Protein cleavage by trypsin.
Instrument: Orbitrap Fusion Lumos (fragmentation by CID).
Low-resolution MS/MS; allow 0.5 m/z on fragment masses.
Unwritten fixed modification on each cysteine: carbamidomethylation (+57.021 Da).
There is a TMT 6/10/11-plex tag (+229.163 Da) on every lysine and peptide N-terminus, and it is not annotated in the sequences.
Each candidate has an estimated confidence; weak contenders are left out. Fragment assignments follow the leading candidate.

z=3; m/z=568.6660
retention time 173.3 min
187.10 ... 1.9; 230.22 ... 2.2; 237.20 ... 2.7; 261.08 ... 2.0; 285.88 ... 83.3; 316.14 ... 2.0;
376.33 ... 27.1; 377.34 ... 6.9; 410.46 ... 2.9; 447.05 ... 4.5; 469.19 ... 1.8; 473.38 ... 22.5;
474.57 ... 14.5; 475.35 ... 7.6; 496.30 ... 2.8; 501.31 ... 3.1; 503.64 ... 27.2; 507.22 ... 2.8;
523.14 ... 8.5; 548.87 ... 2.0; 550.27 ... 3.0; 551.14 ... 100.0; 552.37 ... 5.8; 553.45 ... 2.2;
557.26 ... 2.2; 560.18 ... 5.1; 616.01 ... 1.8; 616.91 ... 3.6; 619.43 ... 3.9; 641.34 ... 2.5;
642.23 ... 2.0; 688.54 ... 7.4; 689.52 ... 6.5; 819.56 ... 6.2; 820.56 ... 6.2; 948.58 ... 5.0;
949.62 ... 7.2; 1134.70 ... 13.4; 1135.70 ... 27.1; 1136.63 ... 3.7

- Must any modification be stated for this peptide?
  No, nothing to report.

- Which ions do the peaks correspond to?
  376.33	y1
473.38	y2
237.20	y2++
285.88	y3++
688.54	b4
819.56	b5
410.46	b5++
948.58	b6
503.64	b7++
1134.70	b8
377.34	y1 isotope

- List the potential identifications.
  LVFVMEGEPPK
Certainty: very strong
Also possible: none in contention